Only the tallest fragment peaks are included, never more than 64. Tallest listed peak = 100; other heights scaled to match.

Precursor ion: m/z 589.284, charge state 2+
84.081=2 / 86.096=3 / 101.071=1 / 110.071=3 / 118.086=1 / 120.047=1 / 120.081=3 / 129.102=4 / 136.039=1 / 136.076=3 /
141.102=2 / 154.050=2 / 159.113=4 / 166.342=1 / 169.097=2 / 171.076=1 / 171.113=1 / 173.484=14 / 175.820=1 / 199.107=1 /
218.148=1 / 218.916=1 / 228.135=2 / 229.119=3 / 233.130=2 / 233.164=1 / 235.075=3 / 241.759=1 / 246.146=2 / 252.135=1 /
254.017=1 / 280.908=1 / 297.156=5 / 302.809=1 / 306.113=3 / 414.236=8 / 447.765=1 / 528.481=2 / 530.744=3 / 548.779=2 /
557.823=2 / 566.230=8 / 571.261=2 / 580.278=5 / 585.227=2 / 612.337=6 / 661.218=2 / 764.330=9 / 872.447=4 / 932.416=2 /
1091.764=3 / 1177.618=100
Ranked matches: {"SM[Oxidation]APYPTPAQV": 0.99}
Modifications: oxidation on M2 | Monoisotopic mass: 1176.5485 Da | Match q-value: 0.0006 | Protein: Paired box protein Pax-9 (PAX9, P55771) | Position in protein: 273-283 | Stretches of unproven order: S1-M2, P4-Y5, P6-T7, P8-A9
Assignments: 101.071 is imm(Q), 118.086 is y1, 136.076 is imm(Y), 171.076 is b2-CH4SO, 228.135 is y2-H2O, 229.119 is y2-NH3, 235.075 is b2, 246.146 is y2, 297.156 is int(PAQ), 306.113 is b3, 414.236 is y4, 566.230 is b5, 580.278 is prec-H2O(2+), 612.337 is y6, 764.330 is b7, 872.447 is y8, 932.416 is b9

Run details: This sample is of Homo sapiens origin. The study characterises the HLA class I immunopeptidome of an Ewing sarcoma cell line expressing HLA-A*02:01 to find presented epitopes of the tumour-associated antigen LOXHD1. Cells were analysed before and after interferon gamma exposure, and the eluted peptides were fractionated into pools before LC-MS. Sample details: run type: fraction series; strain: SK-N-MC expressing HLA-A*02:01; material: cells; health: Ewing sarcoma; treatment: untreated; extract: HLA class I peptides (bb7.2 immunoprecipitation); fraction: 7. The peptides were analyzed without enzymatic digestion. What were the spectra measured on? Orbitrap Fusion.